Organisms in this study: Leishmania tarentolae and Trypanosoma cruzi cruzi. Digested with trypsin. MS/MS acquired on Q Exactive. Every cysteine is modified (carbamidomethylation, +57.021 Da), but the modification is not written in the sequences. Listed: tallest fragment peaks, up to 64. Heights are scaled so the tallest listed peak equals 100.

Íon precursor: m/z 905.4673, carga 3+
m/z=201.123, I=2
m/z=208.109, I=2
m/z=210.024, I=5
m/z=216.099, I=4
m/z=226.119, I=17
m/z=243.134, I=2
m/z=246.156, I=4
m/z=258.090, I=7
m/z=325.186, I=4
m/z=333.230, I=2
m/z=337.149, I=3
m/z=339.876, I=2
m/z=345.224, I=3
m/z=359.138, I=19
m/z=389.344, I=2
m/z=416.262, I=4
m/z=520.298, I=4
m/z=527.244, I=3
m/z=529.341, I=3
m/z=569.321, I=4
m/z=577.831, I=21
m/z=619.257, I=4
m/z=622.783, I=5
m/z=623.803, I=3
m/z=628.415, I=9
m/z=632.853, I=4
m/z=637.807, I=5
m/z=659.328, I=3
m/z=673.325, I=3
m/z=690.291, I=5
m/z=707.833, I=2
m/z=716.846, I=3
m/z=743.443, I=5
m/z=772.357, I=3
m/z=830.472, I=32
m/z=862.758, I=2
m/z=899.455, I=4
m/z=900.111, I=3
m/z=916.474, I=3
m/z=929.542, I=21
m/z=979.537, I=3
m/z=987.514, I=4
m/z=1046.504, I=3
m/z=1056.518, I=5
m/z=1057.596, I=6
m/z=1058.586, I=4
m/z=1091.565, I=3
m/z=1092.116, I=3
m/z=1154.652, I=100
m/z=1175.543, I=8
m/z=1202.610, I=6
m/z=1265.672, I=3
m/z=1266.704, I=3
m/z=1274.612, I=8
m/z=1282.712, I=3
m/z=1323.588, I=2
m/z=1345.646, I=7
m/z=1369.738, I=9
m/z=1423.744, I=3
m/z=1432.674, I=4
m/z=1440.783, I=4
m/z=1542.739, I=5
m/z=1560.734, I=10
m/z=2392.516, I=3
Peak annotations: 246.156 is y2 +AR | 345.224 is y3 +V | 416.262 is y4 +A | 529.341 is y5 +L | 628.415 is y6 +V | 743.443 is y7 +D | 830.472 is y8 +S | 929.542 is y9 +V | 1057.596 is y10 +Q | 1154.652 is y11 +P | 577.831 is y11(2+) | 1282.712 is y12 +Q | 1369.738 is y13 +S | 1440.783 is y14 +A | 258.090 is b2 +CP | 359.138 is b3 +T | 619.257 is b5 +PY | 690.291 is b6 +A | 1046.504 is b9 +KDL | 1175.543 is b10 +E | 1274.612 is b11 +V | 637.807 is b11(2+) | 1345.646 is b12 +A | 673.325 is b12(2+) | 1432.674 is b13 +S | 716.846 is b13(2+) | 1560.734 is b14 +Q | 520.298 is y10-H2O(2+) | 569.321 is y11-NH3(2+) | 1265.672 is y12-NH3 | 632.853 is y12-H2O(2+) | 1423.744 is y14-NH3 | 707.833 is b13-H2O(2+) | 1542.739 is b14-H2O | 772.357 is b14-NH3(2+) | 899.455 is parent-H2O(3+) | 216.099 is int SQ | 226.119 is int QP | 243.134 is int LE | 325.186 is int PQV | 527.244 is int PQVSD
Potential peptides:
- CPTPYAKDLEVASQPQVSDVLAVAR (confident)
Chemical formula: C118H192N32O39S | Calculated mass: 2713.3745 Da | Precursor error: +2.0 ppm | Matched intensity: 84% | Bond coverage: 19 of 24 | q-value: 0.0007 | Protein match: Pyruvate dehydrogenase E1 component subunit beta (C3747_20g79, A0A2V2XA32) | Organism: Trypanosoma cruzi | Measured neutral mass: 2713.380 Da | Residues the ladder does not order: C1-P2, P4-Y5, K7-L9, A24-R25